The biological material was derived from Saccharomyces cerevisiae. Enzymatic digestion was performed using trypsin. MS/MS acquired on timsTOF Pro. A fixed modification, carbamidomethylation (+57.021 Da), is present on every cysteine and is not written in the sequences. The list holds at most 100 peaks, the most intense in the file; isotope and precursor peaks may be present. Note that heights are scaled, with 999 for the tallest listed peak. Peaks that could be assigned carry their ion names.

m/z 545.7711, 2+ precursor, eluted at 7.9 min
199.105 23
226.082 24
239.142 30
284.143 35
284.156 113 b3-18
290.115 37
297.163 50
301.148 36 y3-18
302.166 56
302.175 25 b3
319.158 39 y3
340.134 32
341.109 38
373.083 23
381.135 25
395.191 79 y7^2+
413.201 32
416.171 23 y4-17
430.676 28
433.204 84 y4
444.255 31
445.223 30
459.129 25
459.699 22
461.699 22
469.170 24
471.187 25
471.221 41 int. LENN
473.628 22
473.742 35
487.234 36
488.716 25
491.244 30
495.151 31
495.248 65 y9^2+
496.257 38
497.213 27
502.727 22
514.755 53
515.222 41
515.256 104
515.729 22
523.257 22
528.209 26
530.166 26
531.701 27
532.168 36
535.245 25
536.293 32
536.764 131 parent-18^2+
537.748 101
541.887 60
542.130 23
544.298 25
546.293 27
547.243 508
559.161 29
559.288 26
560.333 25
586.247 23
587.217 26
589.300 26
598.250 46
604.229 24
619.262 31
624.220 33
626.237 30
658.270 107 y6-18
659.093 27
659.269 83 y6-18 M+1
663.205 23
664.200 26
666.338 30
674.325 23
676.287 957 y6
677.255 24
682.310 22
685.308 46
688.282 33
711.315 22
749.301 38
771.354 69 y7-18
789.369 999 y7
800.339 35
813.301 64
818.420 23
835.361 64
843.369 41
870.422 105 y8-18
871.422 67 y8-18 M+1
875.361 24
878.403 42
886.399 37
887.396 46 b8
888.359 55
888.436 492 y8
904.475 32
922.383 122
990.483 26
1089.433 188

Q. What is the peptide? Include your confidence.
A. {"TTVLENNDGK": 0.99}

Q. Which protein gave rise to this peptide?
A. Nuclear protein STH1/NPS1 (STH1, P32597), residues 1213 to 1222.